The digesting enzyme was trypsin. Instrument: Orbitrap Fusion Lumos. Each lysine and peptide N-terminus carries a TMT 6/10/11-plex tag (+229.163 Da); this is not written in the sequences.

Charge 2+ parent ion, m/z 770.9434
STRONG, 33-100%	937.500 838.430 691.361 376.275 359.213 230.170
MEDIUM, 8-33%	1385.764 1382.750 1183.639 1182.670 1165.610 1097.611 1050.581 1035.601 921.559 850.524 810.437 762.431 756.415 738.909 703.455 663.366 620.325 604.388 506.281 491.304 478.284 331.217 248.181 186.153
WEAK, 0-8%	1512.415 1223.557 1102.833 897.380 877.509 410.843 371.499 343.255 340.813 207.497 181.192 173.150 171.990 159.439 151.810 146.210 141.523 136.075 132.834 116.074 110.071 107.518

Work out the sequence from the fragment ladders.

Precursor record: m/z 770.9434 | charge 2+ | neutral mass 1539.872 Da.

y series, reading in from the C-terminus, initial value water plus a proton (19.018):
y1 376.275: +357.257 = K(+229.16)
y2 491.304: +115.029 = D
y3 604.388: +113.084 = L/I
y4 703.455: +99.067 = V
y5 850.524: +147.069 = F
y6 921.559: +71.035 = A
y7 1035.601: +114.042 = N
y8 1182.670: +147.069 = F
From: last y ion; to: whole peptide (MH+); difference: 358.21 = E with the terminal +229.16

b ladder from the N-terminus, baseline proton = 1.007:
b1 359.213: +358.206 = E with the terminal +229.16
b2 506.281: +147.068 = F
b3 620.325: +114.044 = N
b4 691.361: +71.036 = A
b5 838.430: +147.069 = F
b6 937.500: +99.070 = V
b7 1050.581: +113.081 = L/I
b8 1165.610: +115.029 = D
MH+ minus water minus the last b ion: 357.26 = K(+229.16)

Peptide matched to the spectrum: EFNAFVLDK, computed mass 1539.870 Da. Caveat: nothing in these steps tells L from I.

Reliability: secure
Peak assignments: 230.170 = intact tag; 331.217 = a(1); 359.213 = b(1); 376.275 = y(1); 478.284 = a(2); 491.304 = y(2); 506.281 = b(2); 604.388 = y(3); 620.325 = b(3); 663.366 = a(4); 691.361 = b(4); 703.455 = y(4); 762.431 = precursor-NH3^2; 810.437 = a(5); 838.430 = b(5); 850.524 = y(5); 921.559 = y(6); 937.500 = b(6); 1035.601 = y(7); 1050.581 = b(7); 1165.610 = b(8); 1182.670 = y(8)